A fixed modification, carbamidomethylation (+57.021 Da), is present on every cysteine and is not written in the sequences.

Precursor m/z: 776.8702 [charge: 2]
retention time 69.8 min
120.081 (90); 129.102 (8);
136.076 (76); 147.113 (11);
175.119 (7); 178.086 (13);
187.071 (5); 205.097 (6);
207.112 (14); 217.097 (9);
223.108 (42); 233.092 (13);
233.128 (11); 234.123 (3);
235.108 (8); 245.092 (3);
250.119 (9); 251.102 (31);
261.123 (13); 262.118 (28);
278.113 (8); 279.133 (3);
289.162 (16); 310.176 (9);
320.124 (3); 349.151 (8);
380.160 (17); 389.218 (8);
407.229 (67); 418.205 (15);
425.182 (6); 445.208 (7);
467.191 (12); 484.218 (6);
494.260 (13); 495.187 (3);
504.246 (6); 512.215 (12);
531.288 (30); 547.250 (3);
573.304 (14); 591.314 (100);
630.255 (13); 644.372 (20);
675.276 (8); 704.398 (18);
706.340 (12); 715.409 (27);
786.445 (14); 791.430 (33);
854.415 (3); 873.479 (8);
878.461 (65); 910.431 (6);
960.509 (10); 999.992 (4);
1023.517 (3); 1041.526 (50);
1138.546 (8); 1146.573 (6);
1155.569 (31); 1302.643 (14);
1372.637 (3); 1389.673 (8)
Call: YSFNYSSLPSPYK - 99%
PTMs: none; Monoisotopic mass: 1551.7246 Da; Precursor error: +0.8 ppm; Intensity explained: 78%; Bond coverage: 12 of 12; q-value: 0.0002; Taxon: Saccharomyces cerevisiae; Order not shown by the fragments: none
Annotated peaks: 120.081 Imm-F, 129.102 y1-H2O, 136.076 Imm-Y, 147.113 y1, 207.112 internal-SF-CO, 217.097 internal-SF-H2O, 223.108 a2, 233.092 b2-H2O, 233.128 internal-PY-CO, 234.123 internal-FN-CO, 235.108 internal-SF, 250.119 internal-NY-CO, 251.102 b2, 261.123 internal-PY, 262.118 internal-FN, 278.113 internal-NY, 310.176 y2, 349.151 internal-SFN, 380.160 b3-H2O, 389.218 y3-H2O, 407.229 y3, 425.182 internal-FNY, 445.208 internal-PSPY, 484.218 a4, 494.260 y4, 495.187 b4-NH3, 512.215 b4, 573.304 y5-H2O, 591.314 y5, 675.276 b5, 704.398 y6, 791.430 y7, 878.461 y8, 1023.517 y9-H2O, 1041.526 y9, 1138.546 y10-NH3, 1155.569 y10, 1302.643 y11, 1372.637 y12-NH3, 1389.673 y12

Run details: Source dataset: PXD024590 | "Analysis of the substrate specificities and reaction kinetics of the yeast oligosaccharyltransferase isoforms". The sample derives from Saccharomyces cerevisiae. Recorded for this sample: strain: BY4742 derivative; material: purified oligosaccharyltransferase complex; genotype: OST3 complex only (ost6 deletion, OST3 overexpression, OST4-1D4 tag); extract: tryptic peptides, EndoH deglycosylated. Enzymatic digestion was performed using trypsin. Mass spectrometer: Q Exactive. Fragmentation method: HCD.